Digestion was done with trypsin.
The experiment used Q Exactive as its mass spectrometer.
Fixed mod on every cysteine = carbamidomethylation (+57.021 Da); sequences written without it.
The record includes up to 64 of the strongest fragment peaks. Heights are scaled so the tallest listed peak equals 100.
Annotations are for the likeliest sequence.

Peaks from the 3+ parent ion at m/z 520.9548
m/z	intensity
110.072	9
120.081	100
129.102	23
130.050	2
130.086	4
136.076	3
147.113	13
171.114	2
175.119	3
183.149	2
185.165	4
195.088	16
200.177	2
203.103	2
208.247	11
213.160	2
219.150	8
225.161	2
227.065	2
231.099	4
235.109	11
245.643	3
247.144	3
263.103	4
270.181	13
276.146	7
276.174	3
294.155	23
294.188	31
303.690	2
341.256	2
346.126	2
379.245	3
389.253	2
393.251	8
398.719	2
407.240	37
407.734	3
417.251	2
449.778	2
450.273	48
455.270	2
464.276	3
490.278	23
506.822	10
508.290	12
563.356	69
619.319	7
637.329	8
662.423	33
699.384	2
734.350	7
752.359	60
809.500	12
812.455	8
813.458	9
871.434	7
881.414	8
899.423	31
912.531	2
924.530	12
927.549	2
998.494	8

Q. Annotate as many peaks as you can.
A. 110.07 is Imm-H, 120.08 is Imm-F, 129.10 is y1-H2O, 130.09 is y1-NH3, 147.11 is y1, 171.11 is int LG, 185.17 is int VI-CO, 195.09 is b2, 203.10 is int TE-CO, 213.16 is int VI, 219.15 is int FV-CO, 231.10 is int TE, 235.11 is int DF-CO, 245.64 is b5-H2O 2+, 247.14 is int FV, 263.10 is int DF, 270.18 is int GVI, 276.15 is b3-H2O, 294.16 is b3, 346.13 is int TED, 379.25 is a4, 393.25 is y3, 407.24 is b4, 417.25 is int FVLG, 450.27 is y4, 490.28 is b5-H2O, 508.29 is b5, 563.36 is y5, 619.32 is b6-H2O, 637.33 is b6, 662.42 is y6, 734.35 is b7-H2O, 752.36 is b7, 809.50 is y7, 871.43 is a8, 881.41 is b8-H2O, 899.42 is b8, 924.53 is y8, 998.49 is b9

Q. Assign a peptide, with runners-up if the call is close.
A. HGVITEDFVLGVFK (confidence 0.99)